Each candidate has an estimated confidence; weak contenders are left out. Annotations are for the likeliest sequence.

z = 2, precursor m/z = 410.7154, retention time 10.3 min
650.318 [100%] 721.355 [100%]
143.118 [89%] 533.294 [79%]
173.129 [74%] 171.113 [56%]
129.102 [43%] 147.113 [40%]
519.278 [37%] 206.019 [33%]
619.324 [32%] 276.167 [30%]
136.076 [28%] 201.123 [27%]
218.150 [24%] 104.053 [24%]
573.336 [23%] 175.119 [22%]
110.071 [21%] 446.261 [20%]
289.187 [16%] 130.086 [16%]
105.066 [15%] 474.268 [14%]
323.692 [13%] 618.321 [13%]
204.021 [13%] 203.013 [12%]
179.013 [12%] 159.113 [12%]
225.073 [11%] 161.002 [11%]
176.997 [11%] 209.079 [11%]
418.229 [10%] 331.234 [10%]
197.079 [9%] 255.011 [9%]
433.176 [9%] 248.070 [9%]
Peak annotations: 147.11 is y1 +K, 218.15 is y2 +A, 289.19 is y3 +A, 418.23 is y4 +E, 519.28 is y5 +T, 650.32 is y6 +M, 721.36 is y7 +A, 171.11 is b2 +VA, 129.10 is y1-18, 130.09 is y1-17, 201.12 is y2-17, 143.12 is a2, 433.18 is int. AMTE, 104.05 is immonium M
Putative peptide: VAMTEAAK
How sure: secure
Modifications: none
Theoretical neutral mass: 819.4160 Da
Precursor mass error: +0.3 ppm
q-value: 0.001
Precursor neutral mass: 819.416 Da

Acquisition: Enzymatic digestion was performed using trypsin. The measurements used Orbitrap Exploris 480 as the mass spectrometer and HCD for fragmentation.